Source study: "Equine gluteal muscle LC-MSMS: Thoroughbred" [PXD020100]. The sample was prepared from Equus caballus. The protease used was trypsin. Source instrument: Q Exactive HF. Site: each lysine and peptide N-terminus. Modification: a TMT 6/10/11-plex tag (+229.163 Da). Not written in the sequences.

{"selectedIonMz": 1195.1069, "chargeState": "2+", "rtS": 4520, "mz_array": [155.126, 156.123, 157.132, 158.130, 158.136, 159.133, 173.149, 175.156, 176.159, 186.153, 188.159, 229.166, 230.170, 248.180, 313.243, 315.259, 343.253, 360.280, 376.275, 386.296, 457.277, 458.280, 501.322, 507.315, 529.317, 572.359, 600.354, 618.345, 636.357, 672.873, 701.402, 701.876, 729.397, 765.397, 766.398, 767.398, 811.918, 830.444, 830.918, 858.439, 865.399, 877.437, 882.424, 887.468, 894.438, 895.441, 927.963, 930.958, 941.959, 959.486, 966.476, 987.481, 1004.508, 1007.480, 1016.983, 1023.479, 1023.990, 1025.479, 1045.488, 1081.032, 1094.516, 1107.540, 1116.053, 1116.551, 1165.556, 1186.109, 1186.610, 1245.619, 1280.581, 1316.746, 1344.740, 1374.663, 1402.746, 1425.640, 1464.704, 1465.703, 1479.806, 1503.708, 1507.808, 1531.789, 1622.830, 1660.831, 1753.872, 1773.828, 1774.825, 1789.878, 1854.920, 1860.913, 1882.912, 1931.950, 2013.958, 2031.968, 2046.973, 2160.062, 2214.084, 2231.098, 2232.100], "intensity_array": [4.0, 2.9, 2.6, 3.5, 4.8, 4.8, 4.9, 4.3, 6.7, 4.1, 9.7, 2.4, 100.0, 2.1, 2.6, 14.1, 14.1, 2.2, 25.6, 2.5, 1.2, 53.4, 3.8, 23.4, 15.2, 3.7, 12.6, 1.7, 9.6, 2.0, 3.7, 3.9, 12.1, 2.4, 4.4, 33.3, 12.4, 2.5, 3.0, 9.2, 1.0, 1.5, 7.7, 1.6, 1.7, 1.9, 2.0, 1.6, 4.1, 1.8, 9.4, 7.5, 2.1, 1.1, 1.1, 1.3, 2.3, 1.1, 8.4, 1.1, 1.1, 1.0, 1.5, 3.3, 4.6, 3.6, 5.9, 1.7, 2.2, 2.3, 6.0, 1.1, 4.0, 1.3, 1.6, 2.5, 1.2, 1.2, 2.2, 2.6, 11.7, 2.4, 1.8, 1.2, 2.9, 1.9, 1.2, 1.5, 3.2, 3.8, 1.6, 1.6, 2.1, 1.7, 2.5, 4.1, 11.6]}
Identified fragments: 230.170 [whole tag], 458.280 [b2], 767.398 [y4], 376.275 [y1], 507.315 [y2], 529.317 [b3], 315.259 [a1], 343.253 [b1], 600.354 [b4], 811.918 [b10++], 729.397 [b5], 1622.830 [b10], 636.357 [y3], 966.476 [y12++], 858.439 [b6], 1045.488 [y6], 882.424 [y5], 987.481 [b7], 1344.740 [b8], 1186.610 [precursor-NH3++], 766.398 [y8++], 941.959 [b12++], 1402.746 [y7], 701.876 [y7++], 1931.950 [y12], 501.322 [a3], 572.359 [a4], 701.402 [a5], 1186.109 [precursor-H2O++], 1882.912 [b12], 830.918 [y9++], 1531.789 [y8], 830.444 [a6], 765.397 [internal EKYD], 1660.831 [y9], 1316.746 [a8], 1023.990 [y13++], 1507.808 [b9], 2046.973 [y13], 672.873 [b8++], 1789.878 [y10], 895.441 [y10++], 959.486 [a7], 1753.872 [b11], 618.345 [y3-H2O], 2013.958 [b13], 930.958 [y11++], 877.437 [b11++], 1860.913 [y11], 1479.806 [a9], 1854.920 [a12], 1007.480 [b13++], 865.399 [y5-NH3]
Rank 1: IDAAEEEKYDMEMK 99%
Precursor mass error: -7.1 ppm
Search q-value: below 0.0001